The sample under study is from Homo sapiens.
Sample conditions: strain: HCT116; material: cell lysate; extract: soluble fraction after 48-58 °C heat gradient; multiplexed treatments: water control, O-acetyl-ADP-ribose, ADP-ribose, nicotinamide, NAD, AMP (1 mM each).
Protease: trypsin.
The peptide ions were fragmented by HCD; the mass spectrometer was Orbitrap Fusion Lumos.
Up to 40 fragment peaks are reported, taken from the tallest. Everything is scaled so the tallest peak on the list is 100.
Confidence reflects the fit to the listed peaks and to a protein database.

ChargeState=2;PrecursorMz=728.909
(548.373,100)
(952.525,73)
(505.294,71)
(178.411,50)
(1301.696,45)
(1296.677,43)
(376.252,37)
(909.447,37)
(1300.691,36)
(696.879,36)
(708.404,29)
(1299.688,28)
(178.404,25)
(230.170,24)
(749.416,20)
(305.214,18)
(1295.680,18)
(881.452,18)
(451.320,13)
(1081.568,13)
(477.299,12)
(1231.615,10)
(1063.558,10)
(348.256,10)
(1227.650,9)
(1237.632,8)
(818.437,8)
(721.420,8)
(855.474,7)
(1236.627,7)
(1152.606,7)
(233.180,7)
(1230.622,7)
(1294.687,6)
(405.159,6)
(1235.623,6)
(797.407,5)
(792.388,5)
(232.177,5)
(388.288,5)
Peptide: [TMTpro]-AEPFC[Carbamidomethyl]PK[TMTpro]
Assignment confidence: 99%
Chemical formula: C54[13C]14H107N11[15N]4O17S | Calculated monoisotopic mass: 1455.8041 Da | Matched intensity: 55% | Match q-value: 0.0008 | Protein: S-methyl-5'-thioadenosine phosphorylase (MTAP, Q13126) | Location: 141-147 | Organism: Homo sapiens | Precursor neutral mass: 1455.803 Da | Termini: one end was not made by the enzyme | Residues the ladder does not order: none
Fragment annotation:
tag ion: 305.214
a1: 348.256
b1: 376.252
int PFC[Carbamidomethyl]: 405.159
y1: 451.320
a2: 477.299
b2: 505.294
y2: 548.373
y3: 708.404
a4: 721.420
b4: 749.416
y4: 855.474
a5: 881.452
b5: 909.447
y5: 952.525
y6-H2O: 1063.558
y6: 1081.568